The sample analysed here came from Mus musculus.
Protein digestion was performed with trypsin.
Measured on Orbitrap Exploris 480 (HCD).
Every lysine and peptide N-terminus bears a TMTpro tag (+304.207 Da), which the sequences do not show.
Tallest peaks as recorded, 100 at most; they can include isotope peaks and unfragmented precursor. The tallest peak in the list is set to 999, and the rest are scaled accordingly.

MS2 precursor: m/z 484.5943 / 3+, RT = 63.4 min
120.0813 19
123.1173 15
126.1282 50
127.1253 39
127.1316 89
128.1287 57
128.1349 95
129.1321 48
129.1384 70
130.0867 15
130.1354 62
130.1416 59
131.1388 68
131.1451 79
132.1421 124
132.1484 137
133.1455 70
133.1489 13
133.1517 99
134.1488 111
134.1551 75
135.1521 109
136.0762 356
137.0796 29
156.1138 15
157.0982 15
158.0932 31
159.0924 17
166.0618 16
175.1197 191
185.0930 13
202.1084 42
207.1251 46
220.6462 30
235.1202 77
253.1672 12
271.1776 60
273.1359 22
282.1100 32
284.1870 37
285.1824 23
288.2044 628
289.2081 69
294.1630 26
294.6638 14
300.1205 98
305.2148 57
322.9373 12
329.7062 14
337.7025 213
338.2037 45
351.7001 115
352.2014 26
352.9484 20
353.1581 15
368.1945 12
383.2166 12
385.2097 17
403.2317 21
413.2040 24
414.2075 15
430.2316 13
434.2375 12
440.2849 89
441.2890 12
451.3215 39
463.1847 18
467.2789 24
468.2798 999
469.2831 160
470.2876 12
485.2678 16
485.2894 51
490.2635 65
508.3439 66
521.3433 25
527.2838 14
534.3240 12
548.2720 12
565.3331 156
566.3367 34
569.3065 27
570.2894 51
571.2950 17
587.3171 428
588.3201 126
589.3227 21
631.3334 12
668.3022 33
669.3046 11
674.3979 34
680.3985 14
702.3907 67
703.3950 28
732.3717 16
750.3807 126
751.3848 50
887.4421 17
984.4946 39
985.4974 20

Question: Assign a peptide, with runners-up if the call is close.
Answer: YPHYPSDLR (confidence 0.99)

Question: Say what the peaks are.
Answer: 175.12 (y1); 288.20 (y2); 403.23 (y3); 490.26 (y4); 587.32 (y5); 294.16 (y5 2+); 750.38 (y6); 887.44 (y7); 984.49 (y8); 468.28 (b1); 565.33 (b2); 702.39 (b3); 351.70 (b3 2+); 158.09 (y1-NH3); 271.18 (y2-NH3); 569.31 (y5-H2O); 570.29 (y5-NH3); 732.37 (y6-H2O); 440.28 (a1); 674.40 (a3); 157.10 (internal PS-CO); 185.09 (internal PS); 207.13 (internal PH-CO); 235.12 (internal PH); 282.11 (internal PSD-H2O); 300.12 (internal PSD); 413.20 (internal PSDL); 463.18 (internal YPSD); 136.08 (Y immonium); 305.21 (tag ion); 126.13 (reporter ion); 127.13 (reporter ion); 127.13 (reporter ion); 128.13 (reporter ion); 128.13 (reporter ion); 129.13 (reporter ion); 129.14 (reporter ion); 130.14 (reporter ion); 130.14 (reporter ion); 131.14 (reporter ion); 131.15 (reporter ion); 132.14 (reporter ion); 132.15 (reporter ion); 133.15 (reporter ion); 133.15 (reporter ion); 133.15 (reporter ion); 134.15 (reporter ion); 134.16 (reporter ion); 135.15 (reporter ion); 137.08 (Y immonium iso1); 289.21 (y2 iso1); 294.66 (y5 2+ iso1); 352.20 (b3 2+ iso1); 441.29 (a1 iso1); 469.28 (b1 iso1); 470.29 (b1 iso2); 566.34 (b2 iso1); 571.30 (y5-NH3 iso1); 588.32 (y5 iso1); 589.32 (y5 iso2); 703.40 (b3 iso1); 751.38 (y6 iso1); 985.50 (y8 iso1)

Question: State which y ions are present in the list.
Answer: y1, y2, y3, y4, y5, y6, y7 and y8.